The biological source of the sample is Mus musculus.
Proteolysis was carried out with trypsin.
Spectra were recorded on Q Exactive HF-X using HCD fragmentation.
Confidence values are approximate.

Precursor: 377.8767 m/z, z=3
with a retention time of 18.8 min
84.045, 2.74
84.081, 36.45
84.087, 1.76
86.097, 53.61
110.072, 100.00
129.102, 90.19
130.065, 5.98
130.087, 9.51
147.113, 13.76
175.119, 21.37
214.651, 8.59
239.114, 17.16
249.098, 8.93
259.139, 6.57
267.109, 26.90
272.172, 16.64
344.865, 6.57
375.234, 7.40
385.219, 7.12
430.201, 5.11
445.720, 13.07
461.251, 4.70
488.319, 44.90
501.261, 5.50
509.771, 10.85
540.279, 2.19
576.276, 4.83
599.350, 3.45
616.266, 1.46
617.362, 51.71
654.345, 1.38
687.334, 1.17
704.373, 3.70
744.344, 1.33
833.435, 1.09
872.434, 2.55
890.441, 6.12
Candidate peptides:
#1 IKGEKDWQK (confidence 0.99)
Molecular formula: C51H82N14O15
Backbone bonds with an ion: 6 of 8
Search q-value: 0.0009
Organism: Mus musculus
Neutral mass: 1130.608 Da
Residues the ladder does not order: G3-E4, W7-Q8
Fragment matches: 84.045: immonium E-H2O | 84.081: immonium K-NH3 | 86.097: immonium L/I | 129.102: y1-H2O+ | 130.087: y1-NH3+ | 147.113: y1+ | 445.720: y7++ | 461.251: y3+ | 501.261: y8-NH3++ | 509.771: y8++ | 576.276: y4+ | 654.345: b6-NH3+ | 704.373: y5+ | 872.434: y7-H2O+ | 890.441: y7+